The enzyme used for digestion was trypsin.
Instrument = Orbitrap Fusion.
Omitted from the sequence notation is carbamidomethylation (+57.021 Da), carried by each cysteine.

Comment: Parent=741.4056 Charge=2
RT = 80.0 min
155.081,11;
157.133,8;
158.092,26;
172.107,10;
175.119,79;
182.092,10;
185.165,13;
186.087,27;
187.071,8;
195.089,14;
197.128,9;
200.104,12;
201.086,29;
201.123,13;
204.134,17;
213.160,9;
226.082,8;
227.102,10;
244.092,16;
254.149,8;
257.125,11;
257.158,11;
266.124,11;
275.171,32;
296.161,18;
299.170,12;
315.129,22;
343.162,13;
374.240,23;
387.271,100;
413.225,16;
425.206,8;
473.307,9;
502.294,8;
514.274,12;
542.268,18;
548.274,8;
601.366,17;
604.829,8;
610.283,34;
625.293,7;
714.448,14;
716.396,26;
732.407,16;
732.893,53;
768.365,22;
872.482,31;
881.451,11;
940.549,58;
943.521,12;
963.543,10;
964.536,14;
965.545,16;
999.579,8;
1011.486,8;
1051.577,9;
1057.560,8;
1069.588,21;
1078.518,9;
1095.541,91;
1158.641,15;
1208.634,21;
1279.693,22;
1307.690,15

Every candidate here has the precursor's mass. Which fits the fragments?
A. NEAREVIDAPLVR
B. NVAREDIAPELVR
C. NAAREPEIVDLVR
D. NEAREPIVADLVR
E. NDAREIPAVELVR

C fits best.

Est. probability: 0.99
Fragment assignments: 158.092 (a2), 175.119 (y1), 185.165 (IV-CO internal), 186.087 (b2), 213.160 (IV internal), 227.102 (EP internal), 257.125 (b3), 257.158 (y2-NH3), 387.271 (y3), 413.225 (b4), 502.294 (y4), 514.274 (a5), 542.268 (b5), 548.274 (b10++), 601.366 (y5), 714.448 (y6), 732.407 (prec-H2O++), 732.893 (prec-NH3++), 768.365 (b7), 881.451 (b8), 940.549 (y8), 1051.577 (y9-H2O), 1069.588 (y9), 1078.518 (b10-NH3), 1095.541 (b10), 1208.634 (b11), 1279.693 (y11-NH3), 1307.690 (b12)